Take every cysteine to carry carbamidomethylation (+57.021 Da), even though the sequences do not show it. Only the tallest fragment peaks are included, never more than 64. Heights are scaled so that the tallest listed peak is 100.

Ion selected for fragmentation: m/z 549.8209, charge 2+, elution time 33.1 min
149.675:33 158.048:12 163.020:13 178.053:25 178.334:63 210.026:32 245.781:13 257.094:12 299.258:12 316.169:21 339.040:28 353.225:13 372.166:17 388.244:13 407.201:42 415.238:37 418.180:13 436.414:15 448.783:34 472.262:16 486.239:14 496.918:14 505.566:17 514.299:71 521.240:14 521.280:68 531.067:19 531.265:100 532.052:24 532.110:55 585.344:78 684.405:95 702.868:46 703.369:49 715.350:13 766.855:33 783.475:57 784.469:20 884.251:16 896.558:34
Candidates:
* AMIVGIPNVGK (firm, 99%)
Molecular formula: C49H87N13O13S; Theoretical neutral mass: 1097.6267 Da; Precursor error: +0.5 ppm; Matched intensity: 34%; Bonds covered: 5 of 10; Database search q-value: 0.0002
Matched peaks:
m/z 684.405: y7
m/z 585.344: b6
m/z 514.299: y5
m/z 783.475: y8
m/z 415.238: b4
m/z 896.558: y9
m/z 448.783: y9 2+
m/z 316.169: b3
m/z 472.262: b5

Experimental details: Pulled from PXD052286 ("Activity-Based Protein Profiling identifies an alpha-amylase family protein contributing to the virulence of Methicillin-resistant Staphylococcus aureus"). The sample was sourced from Staphylococcus aureus. Conditions of this sample: strain: USA300 JE2; material: cells; medium: tryptic soy agar with 100 mM MgCl2; time: 24 h growth; extract: streptavidin enrichment of probe-labelled proteins. The peptides result from digestion with trypsin. Fragmentation: CID; instrument: LTQ Orbitrap.